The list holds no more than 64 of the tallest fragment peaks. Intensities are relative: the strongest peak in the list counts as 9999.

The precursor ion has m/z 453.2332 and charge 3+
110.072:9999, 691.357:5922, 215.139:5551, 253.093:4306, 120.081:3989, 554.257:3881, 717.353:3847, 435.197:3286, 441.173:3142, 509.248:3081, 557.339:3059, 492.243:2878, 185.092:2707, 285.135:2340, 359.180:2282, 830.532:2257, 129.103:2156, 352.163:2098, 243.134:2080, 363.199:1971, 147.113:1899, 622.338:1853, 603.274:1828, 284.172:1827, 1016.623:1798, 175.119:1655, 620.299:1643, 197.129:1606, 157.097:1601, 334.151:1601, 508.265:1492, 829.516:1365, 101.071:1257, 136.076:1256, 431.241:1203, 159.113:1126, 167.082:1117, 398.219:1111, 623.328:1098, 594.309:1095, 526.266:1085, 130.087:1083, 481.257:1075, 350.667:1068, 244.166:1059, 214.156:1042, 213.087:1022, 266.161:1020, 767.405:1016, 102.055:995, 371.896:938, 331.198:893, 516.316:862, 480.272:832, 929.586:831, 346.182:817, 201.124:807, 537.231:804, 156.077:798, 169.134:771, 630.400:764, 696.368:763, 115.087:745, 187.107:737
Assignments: 147.113 -> y1 +K, 284.172 -> y2 +H, 431.241 -> y3 +F, 594.309 -> y4 +Y, 691.357 -> y5 +P, 346.182 -> y5++, 554.257 -> b5, 129.103 -> y1-H2O, 130.087 -> y1-NH3, 266.161 -> y2-H2O, 537.231 -> b5-NH3, 526.266 -> a5, 441.173 -> int PDNN, 110.072 -> immonium H, 120.081 -> immonium F, 136.076 -> immonium Y
Proposed peptides:
- IPDNNLPYFHK (0.99)
PTMs: none
Formula: C64H92N16O17
Precursor mass error: -3.6 ppm
Cleavages seen: 6 of 10
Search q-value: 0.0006
Order not shown by the fragments: I1-N5
Looks chimeric with: QLFHLPQETSR (3+), giving 175.119 -> y1, 363.199 -> y3, 492.243 -> y4, 620.299 -> y5, 717.353 -> y6

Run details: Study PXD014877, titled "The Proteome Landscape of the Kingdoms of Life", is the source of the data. Experimental condition: organism: Gallus gallus; fraction: high-pH fraction 7. Proteins were subjected to digestion with trypsin. The fragmentation method was HCD, and the measurements were made on Q Exactive.